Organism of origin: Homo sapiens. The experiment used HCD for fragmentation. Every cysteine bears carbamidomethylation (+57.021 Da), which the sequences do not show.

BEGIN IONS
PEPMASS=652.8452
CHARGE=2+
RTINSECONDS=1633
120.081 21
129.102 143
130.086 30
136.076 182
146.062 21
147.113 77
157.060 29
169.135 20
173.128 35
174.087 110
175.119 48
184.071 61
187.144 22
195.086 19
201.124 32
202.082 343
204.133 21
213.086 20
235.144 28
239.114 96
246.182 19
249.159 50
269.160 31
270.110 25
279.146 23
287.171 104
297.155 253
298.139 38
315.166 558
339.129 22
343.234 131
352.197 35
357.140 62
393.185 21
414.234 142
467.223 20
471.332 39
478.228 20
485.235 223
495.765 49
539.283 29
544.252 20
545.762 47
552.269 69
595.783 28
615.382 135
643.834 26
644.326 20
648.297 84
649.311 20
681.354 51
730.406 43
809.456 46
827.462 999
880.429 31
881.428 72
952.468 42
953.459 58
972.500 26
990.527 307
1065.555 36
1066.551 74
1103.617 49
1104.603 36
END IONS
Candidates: {"NSLYPDGSKPVK": "99%"}
PTMs: none
Elemental formula: C58H93N15O19
Theoretical neutral mass: 1303.6772 Da
Mass error: -1.0 ppm
Share of listed intensity explained: 77%
Measured neutral mass: 1303.676 Da
Peaks accounted for: [(147.113, "y1"), (246.182, "y2"), (343.234, "y3"), (471.332, "y4"), (615.382, "y6"), (730.406, "y7"), (827.462, "y8"), (414.234, "y8^2"), (990.527, "y9"), (495.765, "y9^2"), (1103.617, "y10"), (202.082, "b2"), (315.166, "b3"), (478.228, "b4"), (129.102, "y1-18"), (130.086, "y1-17"), (809.456, "y8-18"), (184.071, "b2-18"), (297.155, "b3-18"), (298.139, "b3-17"), (174.087, "a2"), (287.171, "a3"), (644.326, "parent-17^2"), (173.128, "int SL-28"), (201.124, "int SL"), (213.086, "int PD"), (270.110, "int PDG"), (357.140, "int PDGS"), (485.235, "int PDGSK"), (136.076, "imm. Y")]